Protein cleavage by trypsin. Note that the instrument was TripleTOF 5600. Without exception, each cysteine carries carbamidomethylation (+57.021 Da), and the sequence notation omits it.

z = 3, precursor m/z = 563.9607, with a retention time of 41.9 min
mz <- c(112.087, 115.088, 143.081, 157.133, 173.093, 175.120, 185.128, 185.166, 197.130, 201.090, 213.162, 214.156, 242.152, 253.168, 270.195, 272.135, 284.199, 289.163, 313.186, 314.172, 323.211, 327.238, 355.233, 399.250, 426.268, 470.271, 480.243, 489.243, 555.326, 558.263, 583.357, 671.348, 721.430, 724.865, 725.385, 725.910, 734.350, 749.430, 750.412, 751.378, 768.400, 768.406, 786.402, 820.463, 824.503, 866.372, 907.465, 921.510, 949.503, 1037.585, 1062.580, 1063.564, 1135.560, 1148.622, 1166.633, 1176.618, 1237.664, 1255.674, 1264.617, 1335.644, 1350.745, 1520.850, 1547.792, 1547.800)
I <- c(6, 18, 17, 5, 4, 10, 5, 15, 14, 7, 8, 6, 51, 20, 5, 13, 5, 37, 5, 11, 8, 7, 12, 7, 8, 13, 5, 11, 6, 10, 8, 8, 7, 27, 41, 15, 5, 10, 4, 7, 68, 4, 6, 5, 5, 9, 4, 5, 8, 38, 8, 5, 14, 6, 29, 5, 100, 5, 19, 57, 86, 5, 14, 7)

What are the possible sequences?
AAVLAELRPLS(ph)AENR [confident]

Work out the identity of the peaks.
imm(R-NH3) = 112.087 | a2 = 115.088 | b2 = 143.081 | LA-CO internal = 157.133 | y1 = 175.120 | LA internal = 185.128 | VL-CO internal = 185.166 | y3-NH3²⁺ = 201.090 | VL internal = 213.162 | a3 = 214.156 | b3 = 242.152 | LR internal = 270.195 | y2-NH3 = 272.135 | AVL internal = 284.199 | y2 = 289.163 | LAE internal = 314.172 | a4 = 327.238 | b4 = 355.233 | b5 = 426.268 | AELR internal = 470.271 | y4 = 489.243 | y5-H3PO4 = 558.263 | y6-H3PO4 = 671.348 | y12²⁺ = 724.865 | y7-H3PO4 = 768.400 | b8 = 824.503 | y7 = 866.372 | y9-H3PO4 = 1037.585 | y9 = 1135.560 | y10-H3PO4 = 1166.633 | y11-H3PO4 = 1237.664 | y10 = 1264.617 | y11 = 1335.644 | y12-H3PO4 = 1350.745 | y14-H3PO4 = 1520.850 | y13 = 1547.792

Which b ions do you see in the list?
b2, b3, b4, b5 and b8.

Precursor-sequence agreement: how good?
The mass error is -0.5 ppm, as the calculated m/z is 563.9610.

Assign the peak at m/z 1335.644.
Ion: y11. m/z: 1335.644. Corresponds to the last 11 residues (AELRPLSAENR), charge 1+.